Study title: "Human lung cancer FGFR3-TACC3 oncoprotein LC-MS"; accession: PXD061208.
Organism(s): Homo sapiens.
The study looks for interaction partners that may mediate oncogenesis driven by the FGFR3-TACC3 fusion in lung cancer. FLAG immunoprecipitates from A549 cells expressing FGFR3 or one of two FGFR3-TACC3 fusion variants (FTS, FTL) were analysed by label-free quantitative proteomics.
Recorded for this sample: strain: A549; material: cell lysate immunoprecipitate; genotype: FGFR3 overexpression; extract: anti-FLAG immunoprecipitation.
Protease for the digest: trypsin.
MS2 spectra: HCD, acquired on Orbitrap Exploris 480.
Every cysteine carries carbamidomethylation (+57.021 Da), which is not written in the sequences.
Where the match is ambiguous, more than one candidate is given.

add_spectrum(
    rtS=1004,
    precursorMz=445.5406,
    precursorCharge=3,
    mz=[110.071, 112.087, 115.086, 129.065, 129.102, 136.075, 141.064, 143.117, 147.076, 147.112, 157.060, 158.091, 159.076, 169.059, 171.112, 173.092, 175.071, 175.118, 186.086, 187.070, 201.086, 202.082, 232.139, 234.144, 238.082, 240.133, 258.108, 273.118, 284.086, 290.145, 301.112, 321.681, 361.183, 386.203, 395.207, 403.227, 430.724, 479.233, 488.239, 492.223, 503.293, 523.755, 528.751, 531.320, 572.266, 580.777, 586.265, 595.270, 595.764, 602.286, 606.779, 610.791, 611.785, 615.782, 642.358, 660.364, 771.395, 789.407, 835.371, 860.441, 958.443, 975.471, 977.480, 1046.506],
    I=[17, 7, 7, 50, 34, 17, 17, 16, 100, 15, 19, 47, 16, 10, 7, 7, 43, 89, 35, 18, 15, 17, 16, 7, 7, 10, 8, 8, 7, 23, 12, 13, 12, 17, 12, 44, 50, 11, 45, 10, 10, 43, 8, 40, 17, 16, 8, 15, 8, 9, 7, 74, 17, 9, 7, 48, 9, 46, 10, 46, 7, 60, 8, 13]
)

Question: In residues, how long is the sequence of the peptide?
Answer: Number of residues: 12.

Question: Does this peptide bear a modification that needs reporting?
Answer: None.

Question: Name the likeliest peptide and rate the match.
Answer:
1. SSNADAEEKLDR (99%)

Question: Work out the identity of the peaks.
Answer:
* 112.087 = R-17 immonium
* 147.076 = a2
* 157.060 = b2-18
* 158.091 = y1-17
* 159.076 = int(AD-28)
* 173.092 = int(AE-28)
* 175.071 = b2
* 175.118 = y1
* 186.086 = int(NA)
* 187.070 = int(AD)
* 201.086 = int(AE)
* 202.082 = int(SN)
* 258.108 = int(ADA)
* 273.118 = y2-17
* 290.145 = y2
* 301.112 = int(NAD)
* 321.681 = y5-18^2
* 386.203 = y3-17
* 395.207 = y6^2
* 403.227 = y3
* 430.724 = y7^2
* 479.233 = y8-18^2
* 488.239 = y8^2
* 523.755 = y9^2
* 531.320 = y4
* 572.266 = y10-17^2
* 580.777 = y10^2
* 615.782 = y11-17^2
* 642.358 = y5-18
* 660.364 = y5
* 771.395 = y6-18
* 789.407 = y6
* 860.441 = y7
* 958.443 = y8-17
* 975.471 = y8
* 1046.506 = y9

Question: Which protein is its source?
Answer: Polyglutamine-binding protein 1 (PQBP1, O60828), residues 94 to 105.

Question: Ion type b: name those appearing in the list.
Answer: b2.